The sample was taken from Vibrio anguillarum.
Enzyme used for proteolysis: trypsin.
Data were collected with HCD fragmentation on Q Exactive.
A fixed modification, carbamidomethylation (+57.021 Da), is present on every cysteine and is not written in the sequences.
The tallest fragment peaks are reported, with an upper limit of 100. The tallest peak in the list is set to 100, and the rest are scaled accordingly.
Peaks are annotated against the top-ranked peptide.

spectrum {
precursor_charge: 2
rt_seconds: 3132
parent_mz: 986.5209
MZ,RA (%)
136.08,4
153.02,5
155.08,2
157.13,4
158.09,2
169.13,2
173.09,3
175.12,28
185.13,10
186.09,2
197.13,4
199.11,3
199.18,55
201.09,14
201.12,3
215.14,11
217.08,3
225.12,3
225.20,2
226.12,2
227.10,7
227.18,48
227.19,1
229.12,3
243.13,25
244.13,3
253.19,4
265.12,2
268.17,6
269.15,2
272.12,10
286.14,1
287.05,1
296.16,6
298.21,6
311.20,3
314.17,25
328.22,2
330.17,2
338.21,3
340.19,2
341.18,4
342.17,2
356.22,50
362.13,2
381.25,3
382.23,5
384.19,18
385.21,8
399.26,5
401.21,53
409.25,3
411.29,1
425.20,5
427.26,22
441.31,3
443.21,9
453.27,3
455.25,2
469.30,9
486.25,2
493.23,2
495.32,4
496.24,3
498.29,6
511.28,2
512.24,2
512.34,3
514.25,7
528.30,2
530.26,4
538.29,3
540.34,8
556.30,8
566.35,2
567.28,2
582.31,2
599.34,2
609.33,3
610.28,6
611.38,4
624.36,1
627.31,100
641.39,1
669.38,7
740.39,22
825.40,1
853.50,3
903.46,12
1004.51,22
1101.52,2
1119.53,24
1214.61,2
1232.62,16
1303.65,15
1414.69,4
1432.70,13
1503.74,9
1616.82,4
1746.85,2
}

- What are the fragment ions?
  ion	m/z
imm. Y	136.08
int(LA-CO)	157.13
y1-NH3	158.09
int(AE-CO)	173.09
y1	175.12
int(LA)	185.13
int(PE-CO)	199.11
a2	199.18
int(AE)	201.09
int(LD-CO)	201.12
int(IE-CO)	215.14
int(DT)	217.08
int(IE-H2O)	225.12
int(PE)	227.10
b2	227.18
int(LD)	229.12
int(IE)	243.13
int(TY)	265.12
int(AEA)	272.12
int(ELA-H2O)	296.16
int(ELA)	314.17
a3	328.22
int(LDT)	330.17
b3-H2O	338.21
int(IPE)	340.19
b3	356.22
y3-NH3	384.19
int(LAEA)	385.21
y3	401.21
int(IELA)	427.26
a4	441.31
int(ELAE)	443.21
b4	469.30
int(LDTY)	493.23
a5	512.34
y4	530.26
b5	540.34
y5-NH3	610.28
y5	627.31
a6	641.39
b6	669.38
y6	740.39
b8	853.50
y7	903.46
y8	1004.51
y9-H2O	1101.52
y9	1119.53
y11	1303.65
y12-H2O	1414.69
y12	1432.70
y13	1503.74
y14	1616.82

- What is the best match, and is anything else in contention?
  IIELAEALDTYIPEPER, probability 0.99

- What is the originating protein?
  Elongation factor Tu (tuf, A0A191W0Y9), residues 189 to 205.

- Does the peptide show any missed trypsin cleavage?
  None.

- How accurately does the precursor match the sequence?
  The m/z calculates to 986.5173, so the error is +3.6 ppm.

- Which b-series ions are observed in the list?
  b2, b3, b4, b5, b6 and b8.